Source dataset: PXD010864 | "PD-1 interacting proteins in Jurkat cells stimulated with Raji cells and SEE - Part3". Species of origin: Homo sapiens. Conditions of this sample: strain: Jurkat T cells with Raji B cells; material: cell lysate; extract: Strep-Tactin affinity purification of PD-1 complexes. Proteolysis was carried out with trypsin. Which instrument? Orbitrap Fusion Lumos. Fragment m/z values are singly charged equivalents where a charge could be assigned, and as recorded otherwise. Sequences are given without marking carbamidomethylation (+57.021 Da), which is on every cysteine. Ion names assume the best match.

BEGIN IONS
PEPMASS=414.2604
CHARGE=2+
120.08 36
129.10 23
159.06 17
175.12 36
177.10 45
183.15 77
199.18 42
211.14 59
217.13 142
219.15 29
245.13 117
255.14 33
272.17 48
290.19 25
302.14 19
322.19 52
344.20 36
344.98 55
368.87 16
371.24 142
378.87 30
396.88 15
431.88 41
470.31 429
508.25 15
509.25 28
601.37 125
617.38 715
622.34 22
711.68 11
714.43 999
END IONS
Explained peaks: 120.08 -> F immonium | 175.12 -> y1 | 183.15 -> a2 | 211.14 -> b2 | 217.13 -> PF-CO internal | 245.13 -> PF internal | 255.14 -> y2-NH3 | 272.17 -> y2 | 344.20 -> PFV internal | 371.24 -> y3 | 470.31 -> y4 | 617.38 -> y5 | 714.43 -> y6
Sequences that fit:
  LPFVVPR, 99%
Modifications: none | Theoretical neutral mass: 826.5065 Da | Mass error: -0.3 ppm | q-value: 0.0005 | Protein: Myosin-9 (MYH9, P35579) | Position in protein: 1926-1932 | Protein's organism: Homo sapiens | Observed mass: 826.506 Da | Cleavage: one end was not made by the enzyme